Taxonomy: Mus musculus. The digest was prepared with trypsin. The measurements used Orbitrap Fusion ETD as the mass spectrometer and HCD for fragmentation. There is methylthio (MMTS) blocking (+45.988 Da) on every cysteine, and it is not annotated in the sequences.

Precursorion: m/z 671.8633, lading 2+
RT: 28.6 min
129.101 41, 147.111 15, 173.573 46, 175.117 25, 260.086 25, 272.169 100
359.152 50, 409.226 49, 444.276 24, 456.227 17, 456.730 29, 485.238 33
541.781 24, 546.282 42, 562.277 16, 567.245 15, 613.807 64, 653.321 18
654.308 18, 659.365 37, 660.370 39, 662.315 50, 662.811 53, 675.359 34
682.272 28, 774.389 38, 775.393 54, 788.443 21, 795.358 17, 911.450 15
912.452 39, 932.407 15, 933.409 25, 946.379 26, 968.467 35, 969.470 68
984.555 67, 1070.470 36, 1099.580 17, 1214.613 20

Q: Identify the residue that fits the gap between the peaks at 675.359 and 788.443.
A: Here the gap is 113.084, a match for leucine or isoleucine (L/I) with its residue mass of 113.084.

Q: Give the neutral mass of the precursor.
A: Mass (neutral) 1341.712 Da, computed as (m/z − 1.00728) × 2.

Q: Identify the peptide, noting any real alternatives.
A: KDDPVILENTAK 0.99

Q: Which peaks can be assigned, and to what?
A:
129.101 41 [y1-H2O], 147.111 15 [y1], 173.573 46 [unknown], 175.117 25 [unknown], 260.086 25 [unknown], 272.169 100 [unknown]
359.152 50 [b3], 409.226 49 [unknown], 444.276 24 [unknown], 456.227 17 [unknown], 456.730 29 [unknown], 485.238 33 [unknown]
541.781 24 [y10-NH3^2], 546.282 42 [unknown], 562.277 16 [y5], 567.245 15 [unknown], 613.807 64 [unknown], 653.321 18 [unknown]
654.308 18 [unknown], 659.365 37 [unknown], 660.370 39 [unknown], 662.315 50 [unknown], 662.811 53 [unknown], 675.359 34 [y6]
682.272 28 [unknown], 774.389 38 [unknown], 775.393 54 [unknown], 788.443 21 [y7], 795.358 17 [unknown], 911.450 15 [unknown]
912.452 39 [unknown], 932.407 15 [unknown], 933.409 25 [unknown], 946.379 26 [unknown], 968.467 35 [unknown], 969.470 68 [unknown]
984.555 67 [y9], 1070.470 36 [unknown], 1099.580 17 [y10], 1214.613 20 [y11]